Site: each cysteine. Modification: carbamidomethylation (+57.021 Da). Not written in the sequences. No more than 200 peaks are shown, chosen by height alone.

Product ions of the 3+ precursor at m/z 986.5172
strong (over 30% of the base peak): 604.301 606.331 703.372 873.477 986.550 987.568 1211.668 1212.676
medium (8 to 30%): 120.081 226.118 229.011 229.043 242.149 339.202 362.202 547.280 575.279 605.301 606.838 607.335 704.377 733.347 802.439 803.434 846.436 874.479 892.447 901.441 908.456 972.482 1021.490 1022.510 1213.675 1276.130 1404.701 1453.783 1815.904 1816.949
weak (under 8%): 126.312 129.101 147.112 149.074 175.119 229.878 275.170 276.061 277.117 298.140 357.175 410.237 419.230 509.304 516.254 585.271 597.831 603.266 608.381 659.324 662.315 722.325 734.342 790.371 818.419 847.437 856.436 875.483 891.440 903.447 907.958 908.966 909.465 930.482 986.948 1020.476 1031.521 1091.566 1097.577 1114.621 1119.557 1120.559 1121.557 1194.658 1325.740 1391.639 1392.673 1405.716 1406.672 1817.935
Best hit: LQDAFSALGQSCLLELPQIAVVGGQSAGK
How sure: very strong
Precursor mass error: -1.0 ppm
Bond coverage: 19 of 28
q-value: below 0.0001
Order not fixed by the main ion series: L1-Q2, A4-F5, S11-L14, E15-L16, Q18-I19, G24-Q25, A27-G28
Assigned peaks:
120.08,imm. F
129.10,y1-H2O+
147.11,y1+
226.12,internal PQ
242.15,b2+
275.17,y3+
339.20,internal LPQ
357.18,b3+
362.20,y4+
410.24,internal PQIA
419.23,internal FSAL
509.30,internal PQIAV
547.28,y6+
575.28,b5+
597.83,y13-NH3++
604.30,y7+
605.30,y7+ isotope
606.33,y13++
606.84,y13++ isotope
607.34,y13++ 2nd isotope
662.32,b6+
703.37,y8+
704.38,y8+ isotope
733.35,b7+
802.44,y9+
846.44,b8+
847.44,b8+ isotope
873.48,y10+
874.48,y10+ isotope
875.48,y10+ 2nd isotope
903.45,b9+
1031.52,b10+
1097.58,y12-NH3+
1114.62,y12+
1211.67,y13+
1212.68,y13+ isotope
1213.68,y13+ 2nd isotope
1453.78,y15+

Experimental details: In terms of species, the sample is from Homo sapiens. Digested with trypsin. Data were collected with HCD fragmentation on Orbitrap Eclipse.